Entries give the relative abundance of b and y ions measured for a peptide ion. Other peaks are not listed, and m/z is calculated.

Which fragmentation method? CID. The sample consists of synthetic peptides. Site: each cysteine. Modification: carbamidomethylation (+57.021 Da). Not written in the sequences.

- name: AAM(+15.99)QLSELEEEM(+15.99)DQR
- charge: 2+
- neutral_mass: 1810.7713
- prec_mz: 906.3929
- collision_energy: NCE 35
| Product m/z | RelativeIntensity | Annotation |
| :-: | :-: | :-: |
| 290.117 | 24 | b3+ |
| 303.178 | 142 | y2+ |
| 418.175 | 155 | b4+ |
| 418.204 | 155 | y3+ |
| 476.687 | 8 | y7++ |
| 531.260 | 286 | b5+ |
| 533.229 | 3 | y8++ |
| 565.240 | 271 | y4+ |
| 597.751 | 6 | y9++ |
| 618.292 | 92 | b6+ |
| 641.267 | 3 | y10++ |
| 694.282 | 447 | y5+ |
| 747.334 | 194 | b7+ |
| 761.838 | 13 | y12++ |
| 823.325 | 707 | y6+ |
| 835.356 | 297 | y13++ |
| 860.418 | 446 | b8+ |
| 870.874 | 36 | y14++ |
| 952.368 | 874 | y7+ |
| 989.461 | 407 | b9+ |
| 1065.452 | 642 | y8+ |
| 1118.503 | 257 | b10+ |
| 1194.494 | 363 | y9+ |
| 1247.546 | 188 | b11+ |
| 1281.526 | 999 | y10+ |
| 1394.581 | 298 | b12+ |
| 1394.610 | 298 | y11+ |
| 1509.608 | 112 | b13+ |
| 1522.669 | 101 | y12+ |
| 1637.667 | 94 | b14+ |
$$$$

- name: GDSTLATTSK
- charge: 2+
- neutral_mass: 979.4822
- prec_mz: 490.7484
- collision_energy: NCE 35
| Product m/z | RelativeIntensity | Annotation |
| :-: | :-: | :-: |
| 147.113 | 32 | y1+ |
| 173.056 | 143 | b2+ |
| 234.145 | 68 | y2+ |
| 254.142 | 34 | y5++ |
| 260.088 | 133 | b3+ |
| 335.193 | 151 | y3+ |
| 361.135 | 524 | b4+ |
| 361.208 | 524 | y7++ |
| 404.724 | 135 | y8++ |
| 436.240 | 390 | y4+ |
| 462.238 | 221 | y9++ |
| 474.219 | 973 | b5+ |
| 507.277 | 999 | y5+ |
| 545.257 | 118 | b6+ |
| 620.361 | 590 | y6+ |
| 646.304 | 59 | b7+ |
| 721.409 | 212 | y7+ |
| 747.352 | 76 | b8+ |
| 808.441 | 179 | y8+ |
$$$$

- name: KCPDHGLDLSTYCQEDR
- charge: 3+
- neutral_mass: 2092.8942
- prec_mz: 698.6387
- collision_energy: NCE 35
| Product m/z | RelativeIntensity | Annotation |
| :-: | :-: | :-: |
| 251.110 | 77 | b4++ |
| 289.133 | 371 | b2+ |
| 290.146 | 228 | y2+ |
| 319.639 | 139 | b5++ |
| 348.150 | 144 | b6++ |
| 354.142 | 83 | y5++ |
| 386.186 | 66 | b3+ |
| 404.692 | 295 | b7++ |
| 419.188 | 260 | y3+ |
| 435.674 | 76 | y6++ |
| 462.206 | 676 | b8++ |
| 486.198 | 205 | y7++ |
| 501.213 | 379 | b4+ |
| 518.748 | 999 | b9++ |
| 529.714 | 126 | y8++ |
| 547.247 | 438 | y4+ |
| 562.264 | 776 | b10++ |
| 586.256 | 285 | y9++ |
| 612.788 | 250 | b11++ |
| 638.271 | 252 | b5+ |
| 695.293 | 16 | b6+ |
| 707.278 | 689 | y5+ |
| 774.334 | 310 | b13++ |
| 797.352 | 121 | y13++ |
| 808.377 | 56 | b7+ |
| 838.364 | 341 | b14++ |
| 870.341 | 866 | y6+ |
| 902.885 | 269 | b15++ |
| 903.392 | 813 | y15++ |
| 923.404 | 240 | b8+ |
| 960.399 | 272 | b16++ |
| 971.389 | 821 | y7+ |
| 983.407 | 687 | y16++ |
| 1036.488 | 229 | b9+ |
| 1058.421 | 852 | y8+ |
| 1123.520 | 64 | b10+ |
| 1171.505 | 135 | y9+ |
| 1224.568 | 62 | b11+ |
| 1286.532 | 143 | y10+ |
| 1387.631 | 15 | b12+ |
| 1456.637 | 9 | y12+ |
$$$$

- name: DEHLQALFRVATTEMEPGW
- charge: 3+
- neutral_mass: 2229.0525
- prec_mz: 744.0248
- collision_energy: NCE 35
| Product m/z | RelativeIntensity | Annotation |
| :-: | :-: | :-: |
| 245.077 | 1 | b2+ |
| 248.114 | 1 | b4++ |
| 262.119 | 28 | y2+ |
| 312.143 | 1 | b5++ |
| 347.661 | 1 | b6++ |
| 359.171 | 375 | y3+ |
| 382.136 | 2 | b3+ |
| 404.203 | 1 | b7++ |
| 477.738 | 1 | b8++ |
| 488.214 | 19 | y4+ |
| 495.220 | 2 | b4+ |
| 555.788 | 11 | b9++ |
| 605.322 | 7 | b10++ |
| 619.254 | 10 | y5+ |
| 623.278 | 5 | b5+ |
| 638.803 | 2 | y11++ |
| 640.841 | 36 | b11++ |
| 691.365 | 13 | b12++ |
| 694.315 | 5 | b6+ |
| 712.337 | 5 | y12++ |
| 748.297 | 1 | y6+ |
| 768.879 | 2 | y13++ |
| 806.410 | 45 | b14++ |
| 807.400 | 74 | b7+ |
| 849.345 | 8 | y7+ |
| 868.427 | 2 | y15++ |
| 871.930 | 58 | b15++ |
| 924.969 | 3 | y16++ |
| 936.451 | 999 | b16++ |
| 950.392 | 11 | y8+ |
| 954.468 | 5 | b8+ |
| 984.978 | 21 | b17++ |
| 993.499 | 2 | y17++ |
| 1013.489 | 118 | b18++ |
| 1021.430 | 2 | y9+ |
| 1110.569 | 5 | b9+ |
| 1120.498 | 2 | y10+ |
| 1209.637 | 9 | b10+ |
| 1276.599 | 1 | y11+ |
| 1280.675 | 21 | b11+ |
| 1381.722 | 8 | b12+ |
| 1423.667 | 1 | y12+ |
| 1482.770 | 8 | b13+ |
| 1611.812 | 1 | b14+ |
| 1742.853 | 1 | b15+ |
| 1871.896 | 1 | b16+ |
$$$$

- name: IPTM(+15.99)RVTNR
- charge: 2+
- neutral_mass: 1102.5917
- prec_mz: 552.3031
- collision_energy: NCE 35
| Product m/z | RelativeIntensity | Annotation |
| :-: | :-: | :-: |
| 175.119 | 293 | y1+ |
| 211.144 | 53 | b2+ |
| 245.143 | 31 | y4++ |
| 289.162 | 120 | y2+ |
| 308.168 | 10 | b5++ |
| 312.192 | 54 | b3+ |
| 323.193 | 83 | y5++ |
| 390.210 | 134 | y3+ |
| 396.711 | 78 | y6++ |
| 408.226 | 43 | b7++ |
| 447.235 | 141 | y7++ |
| 459.227 | 113 | b4+ |
| 489.278 | 999 | y4+ |
| 495.761 | 519 | y8++ |
| 615.328 | 218 | b5+ |
| 645.379 | 56 | y5+ |
| 714.397 | 164 | b6+ |
| 792.414 | 47 | y6+ |
| 815.444 | 89 | b7+ |
| 893.462 | 55 | y7+ |
| 929.487 | 500 | b8+ |
| 990.515 | 8 | y8+ |
$$$$

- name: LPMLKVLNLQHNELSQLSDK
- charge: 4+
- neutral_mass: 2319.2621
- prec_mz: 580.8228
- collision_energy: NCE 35
| Product m/z | RelativeIntensity | Annotation |
| :-: | :-: | :-: |
| 175.090 | 1 | y3++ |
| 211.144 | 26 | b2+ |
| 231.632 | 3 | y4++ |
| 262.140 | 8 | y2+ |
| 295.661 | 3 | y5++ |
| 339.177 | 8 | y6++ |
| 341.720 | 6 | b6++ |
| 342.185 | 19 | b3+ |
| 349.172 | 36 | y3+ |
| 398.262 | 9 | b7++ |
| 455.269 | 10 | b4+ |
| 455.283 | 10 | b8++ |
| 460.240 | 4 | y8++ |
| 462.256 | 49 | y4+ |
| 467.939 | 47 | b12+++ |
| 471.244 | 12 | y12+++ |
| 509.258 | 7 | y13+++ |
| 517.262 | 27 | y9++ |
| 546.953 | 5 | y14+++ |
| 548.648 | 241 | b14+++ |
| 585.791 | 7 | y10++ |
| 590.314 | 22 | y5+ |
| 622.674 | 35 | y16+++ |
| 644.384 | 46 | b11++ |
| 658.040 | 4 | b17+++ |
| 660.369 | 126 | y17+++ |
| 677.346 | 116 | y6+ |
| 682.432 | 14 | b6+ |
| 701.405 | 17 | b12++ |
| 704.049 | 603 | y18+++ |
| 706.362 | 30 | y12++ |
| 725.393 | 14 | b19+++ |
| 736.400 | 999 | y19+++ |
| 763.384 | 68 | y13++ |
| 765.927 | 43 | b13++ |
| 790.430 | 87 | y7+ |
| 795.516 | 2 | b7+ |
| 819.926 | 26 | y14++ |
| 822.469 | 25 | b14++ |
| 865.985 | 6 | b15++ |
| 869.460 | 23 | y15++ |
| 909.559 | 3 | b8+ |
| 919.473 | 19 | y8+ |
| 930.014 | 15 | b16++ |
| 990.050 | 8 | y17++ |
| 1033.516 | 9 | y9+ |
| 1150.702 | 2 | b10+ |
| 1170.575 | 1 | y10+ |
| 1298.634 | 1 | y11+ |
$$$$

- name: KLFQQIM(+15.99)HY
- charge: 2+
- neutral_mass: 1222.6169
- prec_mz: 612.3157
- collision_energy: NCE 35
| Product m/z | RelativeIntensity | Annotation |
| :-: | :-: | :-: |
| 182.081 | 23 | y1+ |
| 242.186 | 70 | b2+ |
| 259.160 | 8 | b4++ |
| 290.133 | 6 | y4++ |
| 319.140 | 338 | y2+ |
| 323.190 | 14 | b5++ |
| 354.163 | 17 | y5++ |
| 389.255 | 98 | b3+ |
| 453.249 | 29 | b7++ |
| 466.175 | 262 | y3+ |
| 491.726 | 33 | y7++ |
| 517.313 | 75 | b4+ |
| 521.779 | 999 | b8++ |
| 548.268 | 76 | y8++ |
| 579.260 | 173 | y4+ |
| 645.372 | 71 | b5+ |
| 707.318 | 98 | y5+ |
| 758.456 | 236 | b6+ |
| 835.377 | 103 | y6+ |
| 905.491 | 443 | b7+ |
| 982.445 | 413 | y7+ |
| 1042.550 | 84 | b8+ |
| 1095.529 | 288 | y8+ |
$$$$